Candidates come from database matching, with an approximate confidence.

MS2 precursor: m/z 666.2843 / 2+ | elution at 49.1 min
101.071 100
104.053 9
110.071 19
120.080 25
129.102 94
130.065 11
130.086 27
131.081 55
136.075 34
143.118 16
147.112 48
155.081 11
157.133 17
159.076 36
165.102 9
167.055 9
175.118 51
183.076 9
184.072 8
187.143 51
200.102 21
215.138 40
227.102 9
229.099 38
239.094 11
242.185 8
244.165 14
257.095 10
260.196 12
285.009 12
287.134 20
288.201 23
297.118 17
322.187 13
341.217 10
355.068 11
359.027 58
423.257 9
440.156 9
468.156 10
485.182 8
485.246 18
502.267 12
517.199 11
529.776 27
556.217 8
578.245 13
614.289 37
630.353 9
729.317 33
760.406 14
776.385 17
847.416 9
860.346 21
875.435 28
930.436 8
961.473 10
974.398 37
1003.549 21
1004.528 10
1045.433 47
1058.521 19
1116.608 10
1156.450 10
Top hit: SAQANMDEYFR [99%]
Elemental formula: C56H82N16O20S | Calculated monoisotopic mass: 1330.5612 Da | Explained intensity: 38% | Bond coverage: 9 of 10 | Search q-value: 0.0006 | Protein's organism: Nitrospira moscoviensis
Fragment assignments: 175.118 y1+, 322.187 y2+, 485.246 y3+, 614.289 y4+, 729.317 y5+, 860.346 y6+, 974.398 y7+, 1045.433 y8+, 159.076 b2+, 287.134 b3+, 578.245 y9-H2O++, 131.081 a2+, 101.071 immonium Q, 104.053 immonium M, 120.080 immonium F, 136.075 immonium Y

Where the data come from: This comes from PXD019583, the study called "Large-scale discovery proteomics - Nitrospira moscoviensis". Material from Nitrospira moscoviensis was analysed. Sample details: run type: fraction series; strain: M-1; genome: NZ_CP011801.1; material: cells; medium: NOB mineral salts medium with nitrite; setting: membrane bioreactor, steady state; extract: soluble protein fraction, high pH reversed-phase fractionated; fraction: high pH fraction 3. The sample was digested using trypsin. Instrument for these spectra: Q Exactive.